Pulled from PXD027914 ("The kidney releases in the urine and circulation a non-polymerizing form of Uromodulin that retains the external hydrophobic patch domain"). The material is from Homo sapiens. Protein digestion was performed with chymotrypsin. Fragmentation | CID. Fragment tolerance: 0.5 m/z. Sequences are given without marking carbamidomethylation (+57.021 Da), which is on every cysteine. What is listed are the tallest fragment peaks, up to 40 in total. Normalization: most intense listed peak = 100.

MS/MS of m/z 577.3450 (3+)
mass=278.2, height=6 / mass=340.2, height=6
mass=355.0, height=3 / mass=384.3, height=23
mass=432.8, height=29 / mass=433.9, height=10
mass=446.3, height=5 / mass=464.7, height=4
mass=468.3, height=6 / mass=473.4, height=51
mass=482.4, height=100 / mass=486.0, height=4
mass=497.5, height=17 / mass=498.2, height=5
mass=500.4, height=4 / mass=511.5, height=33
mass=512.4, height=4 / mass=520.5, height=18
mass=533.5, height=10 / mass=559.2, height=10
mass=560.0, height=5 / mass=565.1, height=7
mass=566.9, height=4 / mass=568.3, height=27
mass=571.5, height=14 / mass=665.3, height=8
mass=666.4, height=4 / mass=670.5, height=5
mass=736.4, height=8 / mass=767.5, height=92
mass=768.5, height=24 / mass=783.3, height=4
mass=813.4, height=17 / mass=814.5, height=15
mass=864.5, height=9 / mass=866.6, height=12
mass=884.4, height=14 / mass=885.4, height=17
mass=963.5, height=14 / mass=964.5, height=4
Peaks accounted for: {"500.4": "y4", "670.5": "y6", "767.5": "y7", "384.3": "y7²⁺", "866.6": "y8", "533.5": "y10²⁺", "665.3": "b5", "736.4": "b6", "864.5": "b7", "432.8": "b7²⁺", "963.5": "b8", "473.4": "b8-H2O²⁺", "482.4": "b8²⁺ or y4-H2O", "666.4": "b5 13C", "768.5": "y7 13C", "964.5": "b8 13C"}
Peptide: NRHQEAKVPVAIRVL (almost certain)
Modified residues: none
Matched intensity: 61%
Backbone bonds with an ion: 6 of 14
Protein: Cadherin-11 (CDH11, P55287)
Taxon: Homo sapiens
Residues whose order the peaks leave open: N1-E5, V10-A11, I12-L15